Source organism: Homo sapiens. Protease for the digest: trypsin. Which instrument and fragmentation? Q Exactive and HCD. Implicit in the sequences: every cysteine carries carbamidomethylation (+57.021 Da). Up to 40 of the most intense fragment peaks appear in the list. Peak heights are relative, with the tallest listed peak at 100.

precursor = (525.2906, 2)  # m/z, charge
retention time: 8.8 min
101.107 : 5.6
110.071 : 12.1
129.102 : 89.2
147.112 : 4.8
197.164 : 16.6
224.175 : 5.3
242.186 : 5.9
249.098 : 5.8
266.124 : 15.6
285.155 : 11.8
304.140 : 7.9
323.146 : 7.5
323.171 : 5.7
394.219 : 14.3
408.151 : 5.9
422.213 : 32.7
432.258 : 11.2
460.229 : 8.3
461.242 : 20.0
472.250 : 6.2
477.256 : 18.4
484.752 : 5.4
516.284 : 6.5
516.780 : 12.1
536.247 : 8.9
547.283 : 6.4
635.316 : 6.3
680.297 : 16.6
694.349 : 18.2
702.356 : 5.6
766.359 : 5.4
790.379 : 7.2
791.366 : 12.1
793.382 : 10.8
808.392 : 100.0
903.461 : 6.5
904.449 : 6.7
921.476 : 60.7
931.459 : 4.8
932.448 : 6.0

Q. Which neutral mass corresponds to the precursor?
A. Multiplying (m/z − 1.00728) by 2 gives a neutral mass of 1048.567 Da.

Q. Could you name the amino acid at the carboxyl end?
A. Lysine, symbol K.

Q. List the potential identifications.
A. KINFDREK
Assignment confidence: 99%

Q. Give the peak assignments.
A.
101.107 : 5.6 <a1>
110.071 : 12.1 <n/a>
129.102 : 89.2 <y1-H2O>
147.112 : 4.8 <y1>
197.164 : 16.6 <n/a>
224.175 : 5.3 <b2-H2O>
242.186 : 5.9 <b2>
249.098 : 5.8 <n/a>
266.124 : 15.6 <n/a>
285.155 : 11.8 <n/a>
304.140 : 7.9 <n/a>
323.146 : 7.5 <n/a>
323.171 : 5.7 <n/a>
394.219 : 14.3 <n/a>
408.151 : 5.9 <n/a>
422.213 : 32.7 <n/a>
432.258 : 11.2 <y3>
460.229 : 8.3 <n/a>
461.242 : 20.0 <y7++>
472.250 : 6.2 <n/a>
477.256 : 18.4 <n/a>
484.752 : 5.4 <n/a>
516.284 : 6.5 <precursor-H2O++>
516.780 : 12.1 <precursor-NH3++>
536.247 : 8.9 <n/a>
547.283 : 6.4 <y4>
635.316 : 6.3 <n/a>
680.297 : 16.6 <n/a>
694.349 : 18.2 <y5>
702.356 : 5.6 <n/a>
766.359 : 5.4 <n/a>
790.379 : 7.2 <y6-H2O>
791.366 : 12.1 <y6-NH3>
793.382 : 10.8 <n/a>
808.392 : 100.0 <y6>
903.461 : 6.5 <b7>
904.449 : 6.7 <y7-NH3>
921.476 : 60.7 <y7>
931.459 : 4.8 <n/a>
932.448 : 6.0 <n/a>